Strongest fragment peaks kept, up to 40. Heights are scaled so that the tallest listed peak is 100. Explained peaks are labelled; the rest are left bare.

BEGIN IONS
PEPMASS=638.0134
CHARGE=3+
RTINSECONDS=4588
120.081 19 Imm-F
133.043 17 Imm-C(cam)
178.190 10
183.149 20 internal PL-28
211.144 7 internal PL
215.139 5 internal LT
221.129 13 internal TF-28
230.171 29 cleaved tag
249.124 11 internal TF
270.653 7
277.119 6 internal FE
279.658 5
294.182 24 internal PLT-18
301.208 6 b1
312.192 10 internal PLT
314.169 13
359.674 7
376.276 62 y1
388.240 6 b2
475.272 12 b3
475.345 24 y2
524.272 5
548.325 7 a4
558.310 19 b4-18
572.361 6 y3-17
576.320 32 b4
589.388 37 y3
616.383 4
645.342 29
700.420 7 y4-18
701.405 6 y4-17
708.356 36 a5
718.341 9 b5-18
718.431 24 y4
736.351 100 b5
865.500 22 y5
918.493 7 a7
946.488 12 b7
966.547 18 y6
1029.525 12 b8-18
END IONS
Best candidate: (tmt)-ASSTC(cam)PLTFENVK(tmt)
Est. probability: 99%
Close rivals: n/a
Molecular formula: C78[13C]8H140N18[15N]2O26S
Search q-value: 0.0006
Species: Homo sapiens
Precursor neutral mass: 1911.018 Da

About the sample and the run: Source species: Homo sapiens. The proteins were cleaved with trypsin. The instrument was Q Exactive, and the fragmentation method was HCD.